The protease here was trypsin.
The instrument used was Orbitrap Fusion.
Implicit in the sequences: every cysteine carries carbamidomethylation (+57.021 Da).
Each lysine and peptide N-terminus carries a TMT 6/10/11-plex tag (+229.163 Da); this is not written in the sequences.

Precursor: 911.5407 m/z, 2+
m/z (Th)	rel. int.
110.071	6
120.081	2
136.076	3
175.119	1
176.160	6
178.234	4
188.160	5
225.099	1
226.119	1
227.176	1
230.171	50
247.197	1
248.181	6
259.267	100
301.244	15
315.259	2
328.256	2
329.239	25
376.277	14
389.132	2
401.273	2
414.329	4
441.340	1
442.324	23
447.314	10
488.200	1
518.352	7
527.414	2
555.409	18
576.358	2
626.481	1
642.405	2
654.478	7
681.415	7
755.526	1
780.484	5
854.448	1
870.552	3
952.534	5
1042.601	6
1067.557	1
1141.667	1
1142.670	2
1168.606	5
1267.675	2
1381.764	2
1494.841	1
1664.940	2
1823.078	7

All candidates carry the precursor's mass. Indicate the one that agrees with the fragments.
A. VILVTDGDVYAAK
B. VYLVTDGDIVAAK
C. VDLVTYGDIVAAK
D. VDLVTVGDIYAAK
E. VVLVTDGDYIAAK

Best fit: A

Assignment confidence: high
Fragment annotation: 230.17 whole tag, 329.24 b1, 442.32 b2, 555.41 b3, 301.24 a1, 376.28 y1, 447.31 y2, 681.42 y4, 654.48 b4, 518.35 y3, 1042.60 b8, 952.53 y7, 780.48 y5, 1168.61 y9, 414.33 a2, 136.08 Y immonium, 870.55 b6, 527.41 a3, 389.13 TDGD internal, 1267.68 y10, 1142.67 b9 isotope, 1141.67 b9, 1067.56 y8, 227.18 IL internal, 755.53 b5, 626.48 a4